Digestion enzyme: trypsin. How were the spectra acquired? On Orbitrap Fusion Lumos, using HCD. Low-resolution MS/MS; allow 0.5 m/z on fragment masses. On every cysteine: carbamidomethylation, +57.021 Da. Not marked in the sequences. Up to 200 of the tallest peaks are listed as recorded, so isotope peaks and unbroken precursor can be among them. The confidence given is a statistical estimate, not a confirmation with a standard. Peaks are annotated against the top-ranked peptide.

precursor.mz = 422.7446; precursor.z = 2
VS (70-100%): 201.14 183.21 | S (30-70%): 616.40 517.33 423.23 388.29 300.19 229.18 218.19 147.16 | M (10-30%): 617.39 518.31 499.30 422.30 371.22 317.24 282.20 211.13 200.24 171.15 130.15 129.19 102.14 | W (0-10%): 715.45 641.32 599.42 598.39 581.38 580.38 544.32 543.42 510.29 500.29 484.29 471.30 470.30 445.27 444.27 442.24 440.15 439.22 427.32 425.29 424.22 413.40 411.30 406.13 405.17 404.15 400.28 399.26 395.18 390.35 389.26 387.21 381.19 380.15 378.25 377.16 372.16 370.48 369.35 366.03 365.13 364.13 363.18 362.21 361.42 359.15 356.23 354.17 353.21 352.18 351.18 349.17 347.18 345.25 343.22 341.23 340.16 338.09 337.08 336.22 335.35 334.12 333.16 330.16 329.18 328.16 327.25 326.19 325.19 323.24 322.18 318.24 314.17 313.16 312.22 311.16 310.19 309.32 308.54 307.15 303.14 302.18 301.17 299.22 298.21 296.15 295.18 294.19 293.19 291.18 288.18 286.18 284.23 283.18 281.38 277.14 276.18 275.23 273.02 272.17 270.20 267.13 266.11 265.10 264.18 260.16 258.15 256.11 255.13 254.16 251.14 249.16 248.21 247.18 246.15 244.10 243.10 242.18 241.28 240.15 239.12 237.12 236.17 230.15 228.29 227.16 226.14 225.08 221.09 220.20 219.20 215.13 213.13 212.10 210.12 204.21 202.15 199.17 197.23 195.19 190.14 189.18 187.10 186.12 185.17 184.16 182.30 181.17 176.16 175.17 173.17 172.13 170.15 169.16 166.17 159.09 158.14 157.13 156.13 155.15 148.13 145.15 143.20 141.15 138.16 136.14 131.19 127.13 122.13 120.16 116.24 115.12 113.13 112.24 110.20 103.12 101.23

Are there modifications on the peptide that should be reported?
Nope.

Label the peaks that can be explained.
147.16 y1, 218.19 y2, 317.24 y3, 388.29 y4, 517.33 y5, 616.40 y6, 229.18 b2, 328.16 b3, 129.19 y1-18, 200.24 y2-18, 299.22 y3-18, 371.22 y4-17, 499.30 y5-18, 598.39 y6-18, 211.13 b2-18, 310.19 b3-18, 439.22 b4-18, 102.14 a1, 201.14 a2, 300.19 a3, 372.16 y4-17 isotope, 389.26 y4 isotope, 440.15 b4-18 isotope, 518.31 y5 isotope, 617.39 y6 isotope

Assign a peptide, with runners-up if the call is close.
EVVEAVAK - 99%

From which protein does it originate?
Uncharacterized protein (Tb10.389.1160, Q388Z1), residues 695 to 702.